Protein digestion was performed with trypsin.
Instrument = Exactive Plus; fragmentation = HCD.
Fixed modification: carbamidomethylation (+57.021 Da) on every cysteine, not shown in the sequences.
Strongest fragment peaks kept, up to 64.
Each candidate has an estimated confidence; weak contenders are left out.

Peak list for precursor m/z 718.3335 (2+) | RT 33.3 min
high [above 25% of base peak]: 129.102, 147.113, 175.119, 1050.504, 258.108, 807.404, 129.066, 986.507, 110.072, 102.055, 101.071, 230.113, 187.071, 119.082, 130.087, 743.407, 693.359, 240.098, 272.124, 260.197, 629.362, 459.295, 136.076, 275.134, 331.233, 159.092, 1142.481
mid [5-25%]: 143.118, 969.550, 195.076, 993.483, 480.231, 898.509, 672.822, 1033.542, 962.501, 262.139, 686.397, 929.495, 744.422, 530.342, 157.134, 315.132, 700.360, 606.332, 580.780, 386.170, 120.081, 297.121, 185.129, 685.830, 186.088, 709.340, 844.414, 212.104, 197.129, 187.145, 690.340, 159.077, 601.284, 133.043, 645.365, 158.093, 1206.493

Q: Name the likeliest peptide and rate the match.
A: AGEQGWNSM(+15.99)GAALK
Certainty: 0.99

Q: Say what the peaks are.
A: 147.113 = y1, 260.197 = y2, 331.233 = y3, 459.295 = y5, 606.332 = y6, 693.359 = y7, 807.404 = y8, 993.483 = y9, 1050.504 = y10, 129.066 = b2, 258.108 = b3, 386.170 = b4, 129.102 = y1-H2O, 130.087 = y1-NH3, 629.362 = y7-CH4SO, 743.407 = y8-CH4SO, 986.507 = y10-CH4SO, 580.780 = y11-H2O++, 240.098 = b3-H2O, 101.071 = a2, 230.113 = a3, 297.121 = int(GEQ-H2O), 315.132 = int(GEQ), 102.055 = imm. E, 159.092 = imm. W

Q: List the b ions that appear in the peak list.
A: b2, b3 and b4.

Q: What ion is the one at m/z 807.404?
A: The ion y8 gives the peak at m/z 807.404; it corresponds to the last 8 residues (NSMGAALK), charge 1+.